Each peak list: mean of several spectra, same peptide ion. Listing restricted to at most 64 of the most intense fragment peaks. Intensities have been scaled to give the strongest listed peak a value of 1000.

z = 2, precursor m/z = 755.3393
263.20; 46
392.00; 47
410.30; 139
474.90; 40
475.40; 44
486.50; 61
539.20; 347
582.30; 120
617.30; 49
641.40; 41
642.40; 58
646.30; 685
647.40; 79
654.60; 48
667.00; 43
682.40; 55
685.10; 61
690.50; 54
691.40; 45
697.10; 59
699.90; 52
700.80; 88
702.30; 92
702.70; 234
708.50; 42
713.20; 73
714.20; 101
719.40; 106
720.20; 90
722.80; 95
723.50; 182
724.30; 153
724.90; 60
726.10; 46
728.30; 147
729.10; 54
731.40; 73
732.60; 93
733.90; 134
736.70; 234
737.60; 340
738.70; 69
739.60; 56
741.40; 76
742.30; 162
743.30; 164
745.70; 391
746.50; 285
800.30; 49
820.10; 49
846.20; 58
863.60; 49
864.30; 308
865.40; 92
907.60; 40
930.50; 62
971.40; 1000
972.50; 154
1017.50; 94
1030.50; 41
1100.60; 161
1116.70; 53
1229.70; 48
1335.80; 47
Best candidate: M(+15.99)DFEPLDPNM(+15.99)IR - strong
Monoisotopic mass: 1508.6640 Da | Intensity explained: 42% | Bond coverage: 4 of 11 | Taxon: Schizosaccharomyces pombe
Identified fragments:
646.30	y5
971.40	y8
1100.60	y9
263.20	b2
410.30	b3
539.20	b4
864.30	b7
743.30	y6-H2O
1229.70	y10-H2O
392.00	b3-H2O
731.40	b6-H2O
846.20	b7-H2O
647.40	y5 13C
865.40	b7 13C
972.50	y8 13C

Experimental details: Organism(s): Schizosaccharomyces pombe. Fragmented by CID. Fragment m/z values are accurate only to about 0.5.